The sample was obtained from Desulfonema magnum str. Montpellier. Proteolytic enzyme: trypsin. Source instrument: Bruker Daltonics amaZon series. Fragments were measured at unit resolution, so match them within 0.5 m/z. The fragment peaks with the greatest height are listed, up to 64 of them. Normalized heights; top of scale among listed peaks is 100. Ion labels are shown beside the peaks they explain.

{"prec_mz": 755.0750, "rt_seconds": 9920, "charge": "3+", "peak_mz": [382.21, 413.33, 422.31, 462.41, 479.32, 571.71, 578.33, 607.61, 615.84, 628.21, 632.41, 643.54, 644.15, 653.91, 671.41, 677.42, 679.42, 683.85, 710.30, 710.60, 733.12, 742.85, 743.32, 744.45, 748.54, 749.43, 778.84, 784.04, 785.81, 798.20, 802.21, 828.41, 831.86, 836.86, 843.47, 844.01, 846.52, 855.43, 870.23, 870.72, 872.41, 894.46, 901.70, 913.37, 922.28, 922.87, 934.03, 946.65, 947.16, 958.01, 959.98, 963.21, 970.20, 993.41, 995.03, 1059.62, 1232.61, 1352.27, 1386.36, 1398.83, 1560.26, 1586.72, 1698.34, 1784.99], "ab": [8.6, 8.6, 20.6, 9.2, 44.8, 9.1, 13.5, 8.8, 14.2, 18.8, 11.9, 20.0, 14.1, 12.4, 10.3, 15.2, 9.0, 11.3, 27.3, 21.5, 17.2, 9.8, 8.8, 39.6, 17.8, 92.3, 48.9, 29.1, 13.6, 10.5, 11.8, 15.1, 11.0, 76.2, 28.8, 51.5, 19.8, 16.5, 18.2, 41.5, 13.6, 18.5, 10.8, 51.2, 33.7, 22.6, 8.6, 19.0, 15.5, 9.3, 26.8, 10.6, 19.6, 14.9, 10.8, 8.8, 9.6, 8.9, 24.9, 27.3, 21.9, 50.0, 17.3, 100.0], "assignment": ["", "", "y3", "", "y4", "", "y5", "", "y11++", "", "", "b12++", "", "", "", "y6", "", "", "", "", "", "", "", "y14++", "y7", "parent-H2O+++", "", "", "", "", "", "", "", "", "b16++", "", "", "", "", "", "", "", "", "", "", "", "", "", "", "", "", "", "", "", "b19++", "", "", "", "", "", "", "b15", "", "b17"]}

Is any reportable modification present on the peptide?
No modifications to list.

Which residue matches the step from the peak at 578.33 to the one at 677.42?
The distance between the peaks is 99.09, which fits the residue mass of valine (V), 99.07.

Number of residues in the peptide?
Residues: 21.

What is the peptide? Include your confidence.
{"LAYSLVESGLHDMVAVVGFQK": "99%"}

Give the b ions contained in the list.
b12, b15, b16, b17 and b19.

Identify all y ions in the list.
y3, y4, y5, y6, y7, y11 and y14.

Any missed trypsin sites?
No.